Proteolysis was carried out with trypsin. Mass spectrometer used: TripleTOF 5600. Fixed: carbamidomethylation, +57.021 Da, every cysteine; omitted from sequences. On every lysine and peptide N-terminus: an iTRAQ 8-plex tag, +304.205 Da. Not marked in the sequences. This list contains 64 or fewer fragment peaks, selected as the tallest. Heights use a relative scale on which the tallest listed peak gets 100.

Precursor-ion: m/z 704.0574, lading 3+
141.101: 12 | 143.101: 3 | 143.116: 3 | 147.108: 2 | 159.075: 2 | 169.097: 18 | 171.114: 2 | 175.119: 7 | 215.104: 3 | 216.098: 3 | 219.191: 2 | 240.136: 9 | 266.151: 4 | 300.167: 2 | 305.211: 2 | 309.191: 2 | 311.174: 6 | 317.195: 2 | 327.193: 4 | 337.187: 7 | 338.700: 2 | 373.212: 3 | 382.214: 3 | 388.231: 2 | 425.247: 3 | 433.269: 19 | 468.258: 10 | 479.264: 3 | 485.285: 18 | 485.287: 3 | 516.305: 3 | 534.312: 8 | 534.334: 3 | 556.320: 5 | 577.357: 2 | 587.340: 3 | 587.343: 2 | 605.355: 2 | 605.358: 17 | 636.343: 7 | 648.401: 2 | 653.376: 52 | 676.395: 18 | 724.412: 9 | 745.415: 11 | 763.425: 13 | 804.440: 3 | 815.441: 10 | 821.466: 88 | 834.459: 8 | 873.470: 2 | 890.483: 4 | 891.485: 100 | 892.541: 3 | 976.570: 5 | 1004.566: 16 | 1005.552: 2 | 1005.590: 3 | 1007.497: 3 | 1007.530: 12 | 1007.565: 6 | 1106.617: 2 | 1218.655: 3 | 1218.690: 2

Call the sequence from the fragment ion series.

Precursor (3+) at m/z 704.0574: neutral mass 2109.150 Da.

The y series goes from the C-terminus, and its starting value is water plus a proton (19.018):
y1 175.119: +156.101 = R
y3 317.195: +142.076 = a gap consistent with A + A
y4 388.231: +71.036 = A
y5 485.285: +97.054 = P
y6 556.320: +71.035 = A
y7 653.376: +97.056 = P
y8 724.412: +71.036 = A
y9 821.466: +97.054 = P
y ion 1007.530: +186.064 = possibly W, or A + D, or E + G
Subtract the last y ion from the whole peptide (MH+): 1102.63 = a gap that this step does not resolve

The b series is read from the N-terminus and starts from a proton (1.007):
b1 433.269: +432.262 = Q with the terminal +304.21
b2 534.312: +101.043 = T
b3 605.355: +71.043 = A
b4 676.395: +71.040 = A
b5 763.425: +87.030 = S
b6 834.459: +71.034 = A
b7 891.485: +57.026 = G
b8 1004.566: +113.081 = L/I
b10 1218.655: +214.089 = possibly D + V

Between the cleavages of b 1004.566 and y 1007.530, by the precursor mass: 99.07 = V
Between the cleavages of b 1218.655 and y 1007.530, by the precursor mass: 115.02 = D
Between the cleavages of b 1218.655 and y 821.466, by the precursor mass: 71.04 = A

The steps fix QTAASAGLVDAPAPAPA<gap 142.076>R, where a mass stands for residues that they leave open. L is written for L/I.

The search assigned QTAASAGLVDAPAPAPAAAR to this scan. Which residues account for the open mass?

Gap 142.076 -> AA (142.074)
Whole peptide: calculated 2109.149 Da, measured 2109.150.

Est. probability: 0.99
What each peak is:
mz,ion
175.119,y1
317.195,y3
388.231,y4
485.285,y5
556.320,y6
653.376,y7
327.193,y7²⁺
724.412,y8
821.466,y9
1007.530,y11
433.269,b1
534.312,b2
605.355,b3
676.395,b4
763.425,b5
834.459,b6
891.485,b7
1004.566,b8
1218.655,b10
300.167,y3-NH3
468.258,y5-NH3
636.343,y7-NH3
804.440,y9-NH3
516.305,b2-H2O
587.343,b3-H2O
745.415,b5-H2O
873.470,b7-H2O
577.357,a3
648.401,a4
976.570,a8
141.101,AP-CO internal
143.116,GL-CO internal
159.075,AS internal
169.097,AP internal
171.114,GL internal
215.104,VD internal
216.098,SAG internal
240.136,APA internal
266.151,PAP internal
311.174,APAA internal
337.187,APAP internal
479.264,PAPAAA internal
305.211,whole tag